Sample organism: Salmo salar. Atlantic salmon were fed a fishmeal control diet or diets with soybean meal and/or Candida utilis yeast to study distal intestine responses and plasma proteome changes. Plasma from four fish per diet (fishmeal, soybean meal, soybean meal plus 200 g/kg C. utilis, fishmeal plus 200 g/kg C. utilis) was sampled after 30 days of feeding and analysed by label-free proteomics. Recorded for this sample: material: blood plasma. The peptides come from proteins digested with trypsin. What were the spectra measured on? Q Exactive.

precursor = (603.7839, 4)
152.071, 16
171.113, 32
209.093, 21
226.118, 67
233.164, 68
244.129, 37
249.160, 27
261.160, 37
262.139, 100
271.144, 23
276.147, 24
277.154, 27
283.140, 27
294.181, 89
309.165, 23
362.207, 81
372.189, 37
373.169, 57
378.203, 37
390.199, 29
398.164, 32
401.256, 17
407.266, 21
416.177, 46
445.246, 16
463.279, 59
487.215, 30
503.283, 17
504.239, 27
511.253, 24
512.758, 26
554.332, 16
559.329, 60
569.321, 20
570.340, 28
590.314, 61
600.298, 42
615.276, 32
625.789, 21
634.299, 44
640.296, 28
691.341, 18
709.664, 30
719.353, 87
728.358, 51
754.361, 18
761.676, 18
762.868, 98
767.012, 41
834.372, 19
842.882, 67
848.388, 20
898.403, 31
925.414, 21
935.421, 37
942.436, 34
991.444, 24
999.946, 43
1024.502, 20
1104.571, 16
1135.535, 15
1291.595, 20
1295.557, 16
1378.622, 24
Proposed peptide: LGDKDAQC(cam)SGLQDRYDSLQDK
Match confidence: 99%
Mods: carbamidomethylation on C8; Molecular formula: C98H158N30O39S; Monoisotopic mass: 2411.1023 Da; Precursor mass error: +1.7 ppm; Bond coverage: 15 of 20; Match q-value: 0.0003; Source protein: Leucine-rich repeat-containing protein DDB_G0290503 isoform X1 (LOC106569441, A0ABM3CUI0); Observed mass: 2411.106 Da
Fragment annotation: 171.113 -> b2, 244.129 -> y2-18, 262.139 -> y2, 372.189 -> y3-18, 373.169 -> y3-17, 390.199 -> y3, 416.177 -> internal-GDKD, 503.283 -> y4, 504.239 -> y8-17^2+, 511.253 -> b5-18, 512.758 -> y8^2+, 590.314 -> y5, 600.298 -> b6, 625.789 -> y10-17^2+, 634.299 -> y10^2+, 709.664 -> y18^3+, 719.353 -> y12^2+, 728.358 -> b7, 754.361 -> y13-17^2+, 762.868 -> y13^2+, 767.012 -> y20^3+, 834.372 -> y14-17^2+, 842.882 -> y14^2+, 898.403 -> y15-17^2+, 942.436 -> y16^2+, 999.946 -> y17^2+, 1024.502 -> y8